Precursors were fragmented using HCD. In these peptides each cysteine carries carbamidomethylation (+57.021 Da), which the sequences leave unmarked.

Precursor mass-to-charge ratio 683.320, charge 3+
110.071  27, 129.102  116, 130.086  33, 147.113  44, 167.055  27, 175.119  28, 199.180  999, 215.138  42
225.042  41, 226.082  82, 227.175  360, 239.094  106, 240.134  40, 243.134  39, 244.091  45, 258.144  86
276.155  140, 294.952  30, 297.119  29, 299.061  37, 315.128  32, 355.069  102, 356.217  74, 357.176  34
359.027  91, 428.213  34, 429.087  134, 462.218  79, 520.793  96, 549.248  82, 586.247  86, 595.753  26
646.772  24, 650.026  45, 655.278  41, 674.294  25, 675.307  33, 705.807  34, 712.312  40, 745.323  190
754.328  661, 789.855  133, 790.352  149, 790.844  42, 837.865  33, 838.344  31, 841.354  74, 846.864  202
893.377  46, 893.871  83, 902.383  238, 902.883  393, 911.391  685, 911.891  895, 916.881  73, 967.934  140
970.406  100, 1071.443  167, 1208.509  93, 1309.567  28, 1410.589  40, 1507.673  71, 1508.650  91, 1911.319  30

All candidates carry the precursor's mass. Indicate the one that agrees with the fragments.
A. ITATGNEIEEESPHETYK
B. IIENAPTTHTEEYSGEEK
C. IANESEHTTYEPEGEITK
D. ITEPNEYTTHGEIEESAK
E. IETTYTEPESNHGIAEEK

B, which is IIENAPTTHTEEYSGEEK.

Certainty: confident, 99%
Peaks accounted for:
ion	m/z
y1+	147.113
y2+	276.155
y4+	462.218
y5+	549.248
y6+	712.312
y7+	841.354
y8+	970.406
y9+	1071.443
y10+	1208.509
y11+	1309.567
y11++	655.278
y12+	1410.589
y12++	705.807
y13+	1507.673
y13++	754.328
y14++	789.855
y15++	846.864
y16++	911.391
y17++	967.934
b2+	227.175
b3+	356.217
y1-H2O+	129.102
y1-NH3+	130.086
y2-H2O+	258.144
y10-H2O++	595.753
y11-NH3++	646.772
y13-H2O++	745.323
y15-H2O++	837.865
y15-NH3++	838.344
y16-H2O++	902.383
y16-NH3++	902.883
a2+	199.180
internal IE-CO	215.138
internal EN-H2O	226.082
internal IE	243.134
internal EN	244.091
internal ENA-H2O	297.119
internal ENA	315.128
internal IEN	357.176
internal IENA	428.213
imm H	110.071
y14++ isotope	790.352
y16++ isotope	911.891